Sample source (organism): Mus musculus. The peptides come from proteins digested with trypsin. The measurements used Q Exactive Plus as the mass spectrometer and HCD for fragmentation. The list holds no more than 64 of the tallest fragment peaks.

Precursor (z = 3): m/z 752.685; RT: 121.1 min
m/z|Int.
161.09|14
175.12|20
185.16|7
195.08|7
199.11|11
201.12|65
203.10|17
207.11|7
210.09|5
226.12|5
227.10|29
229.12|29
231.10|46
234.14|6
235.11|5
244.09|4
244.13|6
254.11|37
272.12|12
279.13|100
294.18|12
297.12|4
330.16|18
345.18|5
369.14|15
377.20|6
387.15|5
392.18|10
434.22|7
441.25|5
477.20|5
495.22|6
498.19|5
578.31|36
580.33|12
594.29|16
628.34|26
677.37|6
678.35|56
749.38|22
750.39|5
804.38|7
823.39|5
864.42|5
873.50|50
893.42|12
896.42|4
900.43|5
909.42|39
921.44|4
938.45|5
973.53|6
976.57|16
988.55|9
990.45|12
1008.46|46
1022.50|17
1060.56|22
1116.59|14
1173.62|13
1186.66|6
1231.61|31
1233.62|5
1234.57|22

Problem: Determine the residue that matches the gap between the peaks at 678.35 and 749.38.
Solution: With a residue mass of 71.04, alanine (A) matches the gap of 71.03.

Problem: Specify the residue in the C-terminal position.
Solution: Lysine, symbol K.

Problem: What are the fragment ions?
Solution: a2 (201.12), b2 (229.12), y2 (234.14), a3 (330.16), y3-H2O (345.18), y4 (434.22), b4-H2O (477.20), b4 (495.22), b5 (594.29), y6 (678.35), y7 (749.38), b7-H2O (804.38), b8 (893.42), y8 (909.42), b17-H2O^2 (938.45), b9-H2O (990.45), b9 (1008.46), y9 (1022.50), b11 (1234.57)

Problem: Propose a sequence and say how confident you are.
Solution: EVEHVLDADPELC[Carbamidomethyl]APFAESK [0.99]